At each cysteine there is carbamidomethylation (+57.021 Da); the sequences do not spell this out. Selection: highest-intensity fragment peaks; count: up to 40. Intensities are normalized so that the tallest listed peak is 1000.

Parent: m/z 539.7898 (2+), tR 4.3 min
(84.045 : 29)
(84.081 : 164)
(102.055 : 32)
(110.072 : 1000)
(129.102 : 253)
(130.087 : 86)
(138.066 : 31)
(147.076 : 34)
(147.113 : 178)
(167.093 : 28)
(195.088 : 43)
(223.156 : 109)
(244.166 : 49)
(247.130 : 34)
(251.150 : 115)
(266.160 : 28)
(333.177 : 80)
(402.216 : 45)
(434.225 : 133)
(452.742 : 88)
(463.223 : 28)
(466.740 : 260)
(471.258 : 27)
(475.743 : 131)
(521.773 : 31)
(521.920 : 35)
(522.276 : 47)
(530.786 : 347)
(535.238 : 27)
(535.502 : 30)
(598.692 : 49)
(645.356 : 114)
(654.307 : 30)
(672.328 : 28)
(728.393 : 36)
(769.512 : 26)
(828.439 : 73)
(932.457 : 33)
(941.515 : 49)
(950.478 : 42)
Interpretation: HLRTHTGEK (more likely than not); alternatively HIRTHTGEK (less likely)
The sequence fits with Ile and with Leu.
Marked peaks under the best match: 147.113 y1, 333.177 y3, 434.225 y4, 672.328 y6, 828.439 y7, 941.515 y8, 471.258 y8 2+, 251.150 b2, 645.356 b5, 402.216 b7 2+, 932.457 b8, 466.740 b8 2+, 129.102 y1-H2O, 130.087 y1-NH3, 728.393 b6-H2O, 223.156 a2, 530.786 precursor-H2O 2+, 84.045 imm(E-H2O), 84.081 imm(K-NH3), 102.055 imm(E), 110.072 imm(H)

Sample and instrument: The sample was obtained from Homo sapiens. Sample details: strain: U2OS; treatment: hydroxyurea; time: 24 h; extract: His10-SUMO-2 conjugate purification (denaturing). The peptide ions were fragmented by HCD.